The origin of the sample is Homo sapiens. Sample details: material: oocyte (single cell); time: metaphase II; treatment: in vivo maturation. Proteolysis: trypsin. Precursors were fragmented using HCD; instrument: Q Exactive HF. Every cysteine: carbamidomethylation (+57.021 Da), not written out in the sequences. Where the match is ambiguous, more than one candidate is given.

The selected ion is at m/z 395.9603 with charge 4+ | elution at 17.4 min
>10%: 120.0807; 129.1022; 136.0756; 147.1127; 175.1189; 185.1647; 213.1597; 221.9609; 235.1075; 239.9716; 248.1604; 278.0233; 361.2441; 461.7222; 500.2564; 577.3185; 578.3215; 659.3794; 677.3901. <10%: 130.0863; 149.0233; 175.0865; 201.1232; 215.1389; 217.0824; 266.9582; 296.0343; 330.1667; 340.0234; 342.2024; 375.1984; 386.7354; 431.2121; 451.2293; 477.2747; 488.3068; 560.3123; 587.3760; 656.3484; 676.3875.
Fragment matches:
  175.12 y1
  500.26 y4
  656.35 y6
  451.23 b4
  120.08 immonium F
Assignment: AIHEVFEVGVTSHR
Confidence in the match: 0.90
Chemical formula: C70H109N21O21
Calculated mass: 1579.8107 Da
Backbone bonds with an ion: 4 of 13
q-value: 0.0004
Organism: Homo sapiens
Observed mass: 1579.812 Da